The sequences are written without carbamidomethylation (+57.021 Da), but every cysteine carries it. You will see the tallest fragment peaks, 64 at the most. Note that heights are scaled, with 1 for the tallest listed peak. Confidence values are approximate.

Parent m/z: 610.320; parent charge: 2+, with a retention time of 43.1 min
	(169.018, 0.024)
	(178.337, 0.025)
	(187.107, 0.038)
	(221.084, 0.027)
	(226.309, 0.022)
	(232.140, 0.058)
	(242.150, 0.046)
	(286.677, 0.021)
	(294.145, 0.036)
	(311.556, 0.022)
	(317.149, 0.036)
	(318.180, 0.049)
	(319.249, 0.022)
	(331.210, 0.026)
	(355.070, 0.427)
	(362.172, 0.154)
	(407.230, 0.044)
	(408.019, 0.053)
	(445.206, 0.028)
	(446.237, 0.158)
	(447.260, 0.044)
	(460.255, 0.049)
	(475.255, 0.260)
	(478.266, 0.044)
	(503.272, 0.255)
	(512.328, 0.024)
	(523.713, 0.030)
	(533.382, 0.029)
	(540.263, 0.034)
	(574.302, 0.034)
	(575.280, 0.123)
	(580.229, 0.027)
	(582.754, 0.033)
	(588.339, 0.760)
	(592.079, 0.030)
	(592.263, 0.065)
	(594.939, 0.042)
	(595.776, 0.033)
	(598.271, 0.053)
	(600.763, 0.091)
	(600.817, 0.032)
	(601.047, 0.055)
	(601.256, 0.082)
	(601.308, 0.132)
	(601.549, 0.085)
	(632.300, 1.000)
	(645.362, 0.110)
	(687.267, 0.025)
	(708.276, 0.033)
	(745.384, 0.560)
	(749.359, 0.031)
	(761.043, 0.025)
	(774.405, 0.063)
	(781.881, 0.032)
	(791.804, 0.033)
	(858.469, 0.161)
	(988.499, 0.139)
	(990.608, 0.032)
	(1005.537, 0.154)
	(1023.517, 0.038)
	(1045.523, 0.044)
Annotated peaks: 187.107 -> a2; 232.140 -> y2; 331.210 -> y3; 362.172 -> b3; 446.237 -> y4; 447.260 -> a4; 475.255 -> b4; 503.272 -> y9^2; 575.280 -> y5; 588.339 -> b5; 632.300 -> y6; 645.362 -> b6; 745.384 -> y7; 774.405 -> b7; 858.469 -> y8; 988.499 -> b9; 1005.537 -> y9; 1045.523 -> b10
Ranked matches:
1. DVFILGEDVGR (very strong, 99%)
Modified residues: none
Molecular formula: C54H86N14O18
Explained intensity: 66%
Cleavages seen: 9 of 10
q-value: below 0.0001
Measured neutral mass: 1218.625 Da
Residues whose order the peaks leave open: D1-V2

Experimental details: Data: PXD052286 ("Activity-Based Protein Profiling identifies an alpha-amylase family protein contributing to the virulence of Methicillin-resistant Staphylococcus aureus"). Species sampled: Staphylococcus aureus. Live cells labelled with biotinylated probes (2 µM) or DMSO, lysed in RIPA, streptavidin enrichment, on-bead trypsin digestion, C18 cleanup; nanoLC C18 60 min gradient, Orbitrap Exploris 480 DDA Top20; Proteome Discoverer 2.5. The proteins were cleaved with trypsin. Fragmentation = CID.